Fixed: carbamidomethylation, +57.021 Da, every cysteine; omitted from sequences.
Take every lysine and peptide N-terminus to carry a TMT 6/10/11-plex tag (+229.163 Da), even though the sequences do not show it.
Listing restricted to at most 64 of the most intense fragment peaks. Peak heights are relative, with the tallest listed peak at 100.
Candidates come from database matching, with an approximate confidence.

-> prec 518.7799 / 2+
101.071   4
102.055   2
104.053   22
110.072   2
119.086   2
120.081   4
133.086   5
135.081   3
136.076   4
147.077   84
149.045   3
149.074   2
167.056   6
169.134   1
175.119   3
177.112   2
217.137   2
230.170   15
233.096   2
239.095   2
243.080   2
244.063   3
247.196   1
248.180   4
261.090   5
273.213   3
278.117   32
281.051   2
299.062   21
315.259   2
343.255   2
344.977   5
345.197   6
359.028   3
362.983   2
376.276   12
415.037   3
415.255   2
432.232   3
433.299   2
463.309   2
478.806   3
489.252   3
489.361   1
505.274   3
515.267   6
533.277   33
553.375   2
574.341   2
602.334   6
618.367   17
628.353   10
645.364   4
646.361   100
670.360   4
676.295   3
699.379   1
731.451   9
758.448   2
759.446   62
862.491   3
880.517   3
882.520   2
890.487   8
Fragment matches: y1 at 147.077, y2 at 278.117, b1 at 345.197, b2 at 432.232, b3 at 533.277, b4 at 646.361, b5 at 759.446, b6 at 890.487, y2-NH3 at 261.090, b3-H2O at 515.267, b4-H2O at 628.353, a4 at 618.367, a5 at 731.451, a6 at 862.491, int(STLI) at 415.255, imm. Q at 101.071, imm. M at 104.053, intact tag at 230.170
Likeliest peptide: DSTLIMQ (confident, 98%)
Chemical formula: C41[13C]4H78N9[15N]O15S; Precursor error: -2.0 ppm; Share of listed intensity explained: 73%; Backbone bonds with an ion: 6 of 6; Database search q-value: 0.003

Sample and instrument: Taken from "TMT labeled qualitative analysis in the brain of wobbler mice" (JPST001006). The material is from Mus musculus. Enzyme used for proteolysis: trypsin. These spectra were measured on Q Exactive.